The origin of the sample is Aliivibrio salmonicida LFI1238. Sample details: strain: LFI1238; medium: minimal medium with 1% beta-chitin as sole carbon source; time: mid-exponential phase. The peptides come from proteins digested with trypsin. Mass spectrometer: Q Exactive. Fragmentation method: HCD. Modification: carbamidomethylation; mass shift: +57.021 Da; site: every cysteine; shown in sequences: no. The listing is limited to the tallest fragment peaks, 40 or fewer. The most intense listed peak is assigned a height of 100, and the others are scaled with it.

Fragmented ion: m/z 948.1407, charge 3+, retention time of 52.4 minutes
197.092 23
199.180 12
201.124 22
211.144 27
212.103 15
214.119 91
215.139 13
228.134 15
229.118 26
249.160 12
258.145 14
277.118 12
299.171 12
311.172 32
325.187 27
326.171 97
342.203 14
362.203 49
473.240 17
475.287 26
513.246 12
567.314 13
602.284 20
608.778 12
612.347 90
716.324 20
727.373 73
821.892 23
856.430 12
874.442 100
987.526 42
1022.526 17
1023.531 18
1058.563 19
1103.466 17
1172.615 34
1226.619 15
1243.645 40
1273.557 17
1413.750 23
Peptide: VNPIDFENSEGNLGLANAIFN[+0.9840]HLSQK - 0.90
Share of listed intensity explained: 86% | Bonds covered: 12 of 25 | Protein match: Adenylosuccinate lyase (purB, B6EIL0) | Protein positions: 303-328 | Order not shown by the fragments: V1-N2, I4-L13, G14-L15, S24-K26
Annotation:
b2-17: 197.092
LS internal: 201.124
PI internal: 211.144
NP internal: 212.103
b2: 214.119
NL internal: 228.134
ID internal: 229.118
y2-17: 258.145
FE internal: 277.118
LAN internal: 299.171
b3: 311.172
NPI internal: 325.187
PID internal: 326.171
y3: 362.203
PIDF internal: 473.240
y4: 475.287
IFN[+0.9840]H internal: 513.246
PIDFE internal: 602.284
y5: 612.347
PIDFEN internal: 716.324
y6: 727.373
y7-18: 856.430
y7: 874.442
y8: 987.526
y9: 1058.563
y10: 1172.615
y11-17: 1226.619
y11: 1243.645
y13: 1413.750